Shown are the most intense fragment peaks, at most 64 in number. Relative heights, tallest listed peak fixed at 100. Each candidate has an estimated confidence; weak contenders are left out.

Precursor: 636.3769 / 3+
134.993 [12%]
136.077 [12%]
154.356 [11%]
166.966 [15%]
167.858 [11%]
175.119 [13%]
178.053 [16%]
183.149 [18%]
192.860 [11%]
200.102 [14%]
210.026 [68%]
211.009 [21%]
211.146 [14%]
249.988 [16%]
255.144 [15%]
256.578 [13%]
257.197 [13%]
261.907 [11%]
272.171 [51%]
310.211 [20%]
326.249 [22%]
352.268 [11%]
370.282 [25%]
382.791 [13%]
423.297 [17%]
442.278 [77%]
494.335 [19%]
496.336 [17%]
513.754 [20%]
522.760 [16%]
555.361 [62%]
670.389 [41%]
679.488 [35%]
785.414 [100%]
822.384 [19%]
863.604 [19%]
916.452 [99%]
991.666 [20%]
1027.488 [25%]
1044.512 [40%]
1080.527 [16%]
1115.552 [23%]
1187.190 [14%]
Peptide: KKIPLVLAQMDDLGIPR
Reliability: very strong
Molecular formula: C86H151N23O23S; Theoretical neutral mass: 1906.1074 Da; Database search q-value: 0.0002; Observed mass: 1906.109 Da
Annotated peaks: 785.414 y(7) | 916.452 y(8) | 442.278 y(4) | 555.361 y(5) | 272.171 y(2) | 670.389 y(6) | 1044.512 y(9) | 679.488 b(6) | 1027.488 y(9)-NH3 | 370.282 b(3) | 1115.552 y(10) | 991.666 b(9) | 513.754 y(9)-H2O^2+ | 310.211 int PLV | 494.335 int PLVLA | 863.604 b(8) | 183.149 int IP-CO | 423.297 int IPLV | 496.336 b(9)^2+ | 522.760 y(9)^2+ | 255.144 y(2)-NH3 | 200.102 int AQ | 211.146 int IP | 175.119 y(1) | 257.197 b(2) | 352.268 b(3)-H2O

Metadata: The study's record names Leishmania tarentolae and Trypanosoma cruzi cruzi. For digestion, trypsin was used. These spectra were measured on Q Exactive.